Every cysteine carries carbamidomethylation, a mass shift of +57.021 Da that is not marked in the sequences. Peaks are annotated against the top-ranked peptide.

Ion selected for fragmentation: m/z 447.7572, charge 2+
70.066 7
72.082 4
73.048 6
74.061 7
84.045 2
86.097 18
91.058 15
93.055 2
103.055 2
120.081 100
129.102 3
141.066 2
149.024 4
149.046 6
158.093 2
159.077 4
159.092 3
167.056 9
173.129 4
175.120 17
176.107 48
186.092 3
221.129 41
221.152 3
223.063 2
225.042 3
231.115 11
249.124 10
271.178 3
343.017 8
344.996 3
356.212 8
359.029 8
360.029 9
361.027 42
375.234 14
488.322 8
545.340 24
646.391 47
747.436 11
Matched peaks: 120.081 -> F immonium, 646.391 -> y6, 221.129 -> a2, 545.340 -> y5, 86.097 -> L/I immonium, 175.120 -> y1, 375.234 -> y3, 231.115 -> b2-H2O, 747.436 -> y7, 249.124 -> b2, 488.322 -> y4, 74.061 -> T immonium, 159.077 -> internal TG, 271.178 -> y2-NH3, 158.093 -> y1-NH3, 141.066 -> internal TG-H2O
Call: FTTGLSIR (very strong, 99%)
Modifications: none
Elemental formula: C40H67N11O12
Calculated monoisotopic mass: 893.4971 Da
Error: +3.1 ppm
Explained intensity: 61%
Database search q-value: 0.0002
Protein's organism: Sordaria macrospora
Observed mass: 893.500 Da
Order taken from the database: S6-I7

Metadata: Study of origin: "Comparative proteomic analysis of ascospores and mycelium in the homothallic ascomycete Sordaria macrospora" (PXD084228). The biological source of the sample is Sordaria macrospora. Sample details: genotype: wild type; medium: SWG medium. Digestion of the proteins employed trypsin. Measured on Q Exactive HF (HCD).